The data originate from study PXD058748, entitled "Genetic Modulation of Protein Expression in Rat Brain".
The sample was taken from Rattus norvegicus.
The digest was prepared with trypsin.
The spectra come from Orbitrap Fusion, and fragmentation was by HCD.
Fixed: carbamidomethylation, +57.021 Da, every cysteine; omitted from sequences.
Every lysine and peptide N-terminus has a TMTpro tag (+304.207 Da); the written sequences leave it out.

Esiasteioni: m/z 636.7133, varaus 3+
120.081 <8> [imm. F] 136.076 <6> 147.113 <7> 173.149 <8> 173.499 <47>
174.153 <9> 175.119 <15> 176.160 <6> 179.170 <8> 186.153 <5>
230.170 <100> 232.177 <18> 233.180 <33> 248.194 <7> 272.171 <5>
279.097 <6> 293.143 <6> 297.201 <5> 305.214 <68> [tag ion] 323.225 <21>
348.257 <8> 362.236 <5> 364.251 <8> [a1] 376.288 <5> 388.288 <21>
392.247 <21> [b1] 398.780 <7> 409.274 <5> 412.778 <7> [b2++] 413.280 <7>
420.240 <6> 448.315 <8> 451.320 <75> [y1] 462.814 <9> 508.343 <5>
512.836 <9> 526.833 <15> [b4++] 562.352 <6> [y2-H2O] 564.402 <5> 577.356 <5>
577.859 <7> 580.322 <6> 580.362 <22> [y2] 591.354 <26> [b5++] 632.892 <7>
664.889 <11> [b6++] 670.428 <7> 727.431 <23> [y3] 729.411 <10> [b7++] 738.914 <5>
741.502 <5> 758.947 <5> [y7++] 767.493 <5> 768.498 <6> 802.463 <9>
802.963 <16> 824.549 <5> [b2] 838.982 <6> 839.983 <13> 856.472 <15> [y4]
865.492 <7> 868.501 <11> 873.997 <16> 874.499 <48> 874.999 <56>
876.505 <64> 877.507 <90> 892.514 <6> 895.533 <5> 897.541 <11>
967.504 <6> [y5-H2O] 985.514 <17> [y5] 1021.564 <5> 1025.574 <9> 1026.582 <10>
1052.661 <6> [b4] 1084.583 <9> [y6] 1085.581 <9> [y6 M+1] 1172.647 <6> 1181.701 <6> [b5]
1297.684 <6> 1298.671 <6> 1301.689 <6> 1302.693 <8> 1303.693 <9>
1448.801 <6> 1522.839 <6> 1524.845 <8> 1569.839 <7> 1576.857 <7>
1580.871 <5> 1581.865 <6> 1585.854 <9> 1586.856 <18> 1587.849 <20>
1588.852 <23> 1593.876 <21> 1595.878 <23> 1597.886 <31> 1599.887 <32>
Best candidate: SKVEEFEK
How sure: 99%
Modified residues: only the fixed ones
Molecular formula: C68[13C]21H145N13[15N]6O25
Theoretical neutral mass: 1907.1186 Da
Matched intensity: 26%
Cleavages seen: 7 of 7
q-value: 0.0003
Neutral mass: 1907.118 Da
Residues the ladder does not order: none